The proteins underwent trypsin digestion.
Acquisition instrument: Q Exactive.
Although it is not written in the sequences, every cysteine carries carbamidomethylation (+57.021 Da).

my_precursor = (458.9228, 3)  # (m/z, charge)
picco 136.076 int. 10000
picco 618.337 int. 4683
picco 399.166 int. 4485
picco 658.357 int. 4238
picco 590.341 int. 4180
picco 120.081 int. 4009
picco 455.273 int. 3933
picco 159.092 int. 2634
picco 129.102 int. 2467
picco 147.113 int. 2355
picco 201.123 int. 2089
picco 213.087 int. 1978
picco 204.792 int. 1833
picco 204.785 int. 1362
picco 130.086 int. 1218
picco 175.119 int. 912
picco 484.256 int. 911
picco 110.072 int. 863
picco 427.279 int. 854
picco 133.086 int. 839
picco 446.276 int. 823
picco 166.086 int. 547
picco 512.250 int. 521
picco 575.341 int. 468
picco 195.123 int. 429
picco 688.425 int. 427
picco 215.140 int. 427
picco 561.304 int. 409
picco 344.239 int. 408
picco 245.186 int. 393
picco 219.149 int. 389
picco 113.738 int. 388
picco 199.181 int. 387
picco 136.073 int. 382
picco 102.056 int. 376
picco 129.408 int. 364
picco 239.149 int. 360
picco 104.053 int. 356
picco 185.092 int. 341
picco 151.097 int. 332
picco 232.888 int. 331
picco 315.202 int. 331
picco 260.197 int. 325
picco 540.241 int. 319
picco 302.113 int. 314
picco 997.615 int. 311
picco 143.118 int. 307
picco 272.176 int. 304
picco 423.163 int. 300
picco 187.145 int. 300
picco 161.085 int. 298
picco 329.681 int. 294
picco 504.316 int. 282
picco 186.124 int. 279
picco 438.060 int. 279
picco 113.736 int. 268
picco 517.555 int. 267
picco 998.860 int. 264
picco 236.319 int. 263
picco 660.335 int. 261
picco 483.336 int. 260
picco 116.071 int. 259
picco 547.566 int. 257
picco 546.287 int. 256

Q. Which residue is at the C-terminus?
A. Residue: lysine (K).

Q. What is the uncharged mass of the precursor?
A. 1373.747 Da, calculated as (m/z − 1.00728) × 3.

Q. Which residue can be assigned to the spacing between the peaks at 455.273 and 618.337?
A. Peak-to-peak difference 163.064; matches tyrosine (Y), residue mass 163.063.

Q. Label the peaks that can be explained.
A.
  147.113 y1
  260.197 y2
  446.276 y3
  561.304 y4
  658.357 y5
  329.681 y5++
  455.273 b4
  618.337 b5
  129.102 y1-H2O
  130.086 y1-NH3
  427.279 a4
  590.341 a5
  185.092 int(PD-CO)
  213.087 int(PD)
  302.113 int(DW)
  399.166 int(PDW)
  512.250 int(PDWI)
  136.076 immonium Y
  159.092 immonium W

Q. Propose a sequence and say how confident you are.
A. RIGQYVPDWIK
Estimated confidence: 99%
Competing matches: -

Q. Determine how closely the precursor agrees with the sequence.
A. Taking 458.9225 as the calculated m/z, the error equals +0.7 ppm.

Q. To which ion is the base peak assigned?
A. At m/z 136.076: immonium Y, corresponding to the immonium ion of tyrosine.

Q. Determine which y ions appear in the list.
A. y1, y2, y3, y4 and y5.

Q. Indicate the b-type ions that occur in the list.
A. b4 and b5.